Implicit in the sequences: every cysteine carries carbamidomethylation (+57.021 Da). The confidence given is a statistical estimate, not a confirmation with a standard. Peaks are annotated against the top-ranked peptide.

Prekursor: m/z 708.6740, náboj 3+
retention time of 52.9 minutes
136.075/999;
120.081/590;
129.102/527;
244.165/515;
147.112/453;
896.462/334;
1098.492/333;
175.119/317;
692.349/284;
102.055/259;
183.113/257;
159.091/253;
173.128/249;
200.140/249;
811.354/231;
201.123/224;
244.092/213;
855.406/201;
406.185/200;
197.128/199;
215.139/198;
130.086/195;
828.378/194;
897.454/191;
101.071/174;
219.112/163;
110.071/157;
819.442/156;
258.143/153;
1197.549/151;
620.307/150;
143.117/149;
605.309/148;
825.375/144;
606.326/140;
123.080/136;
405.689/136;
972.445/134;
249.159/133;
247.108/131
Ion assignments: imm Y 136.075; y1-H2O 129.102; y1 147.112; y9 1098.492; y6 692.349; imm E 102.055; a2 200.140; b7-NH3 811.354; internal NE 244.092; y7 855.406; b7-NH3^2+ 406.185; y1-NH3 130.086; b7 828.378; a1 101.071; y2-H2O 258.143; y10 1197.549; y5 605.309; b7-H2O^2+ 405.689
Likeliest peptide: QVKDNENVVNEYSSELEK
Assignment confidence: strong
Could also be: none
PTMs: none
Chemical formula: C89H142N24O36
Explained intensity: 51%
From protein: Fibrinogen beta chain (FGB, P02675)
Protein positions: 161-178
Taxon: Homo sapiens
Neutral mass: 2123.000 Da
Order taken from the database: Q1-N7, N10-E11, S14-E17

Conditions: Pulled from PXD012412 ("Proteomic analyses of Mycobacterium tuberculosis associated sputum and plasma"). Organisms in this study: Mycobacterium tuberculosis and Homo sapiens. Protein cleavage by trypsin. Which instrument and fragmentation? Q Exactive and HCD.